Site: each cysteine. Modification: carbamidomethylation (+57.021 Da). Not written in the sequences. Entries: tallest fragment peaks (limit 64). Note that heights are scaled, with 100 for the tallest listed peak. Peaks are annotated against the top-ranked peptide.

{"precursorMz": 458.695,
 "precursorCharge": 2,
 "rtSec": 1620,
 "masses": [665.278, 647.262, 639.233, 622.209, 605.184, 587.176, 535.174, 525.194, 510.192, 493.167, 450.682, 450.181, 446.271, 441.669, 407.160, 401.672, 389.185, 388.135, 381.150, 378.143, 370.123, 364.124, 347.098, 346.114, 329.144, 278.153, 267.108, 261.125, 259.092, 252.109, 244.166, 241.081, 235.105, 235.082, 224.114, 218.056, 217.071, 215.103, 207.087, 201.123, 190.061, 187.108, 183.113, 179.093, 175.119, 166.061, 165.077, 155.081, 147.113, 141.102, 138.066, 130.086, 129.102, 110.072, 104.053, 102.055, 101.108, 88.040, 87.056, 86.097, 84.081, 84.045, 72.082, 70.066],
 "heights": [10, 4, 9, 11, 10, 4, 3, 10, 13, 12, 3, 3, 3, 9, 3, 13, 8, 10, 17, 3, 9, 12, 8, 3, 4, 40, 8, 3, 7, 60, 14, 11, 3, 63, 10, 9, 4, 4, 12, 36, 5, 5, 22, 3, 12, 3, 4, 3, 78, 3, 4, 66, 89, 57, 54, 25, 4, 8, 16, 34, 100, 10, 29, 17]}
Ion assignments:
84.045: E-H2O immonium
84.081: K-NH3 immonium
87.056: a(1)
101.108: K immonium
102.055: E immonium
104.053: M immonium
110.072: H immonium
129.102: y(1)-H2O
130.086: y(1)-NH3
147.113: y(1)
224.114: a(2)
235.082: b(2)-NH3
241.081: internal-EE-H2O
252.109: b(2)
259.092: internal-EE
261.125: y(2)-NH3
267.108: internal-HE
278.153: y(2)
364.124: b(3)-NH3
370.123: internal-EEE-H2O
381.150: b(3)
388.135: internal-EEE
389.185: y(3)-H2O
401.672: y(6)(2+)
450.181: prec-NH3(2+)
493.167: b(4)-NH3
510.192: b(4)
525.194: internal-HEEE
622.209: b(5)-NH3
639.233: b(5)
647.262: y(5)-H2O
665.278: y(5)
Peptide: NHEEEMK
Confidence: 0.99
Elemental formula: C36H57N11O15S
Matched intensity: 75%
Backbone bonds with an ion: 6 of 6

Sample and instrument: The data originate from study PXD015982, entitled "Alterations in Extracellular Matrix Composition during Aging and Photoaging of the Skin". The sample was obtained from Homo sapiens. The study examines how intrinsic aging and photoaging change the proteomic composition of the human dermal extracellular matrix. Skin from six donors in two groups (likely young and aged) was sampled at the hip, the inner arm (sun-protected) and the forearm (sun-exposed). Each sample was split into sequential cellular, soluble ECM and insoluble ECM fractions, which were analysed separately. Sample details: material: skin, hip. Digestion was done with trypsin. Which instrument? LTQ Orbitrap Velos.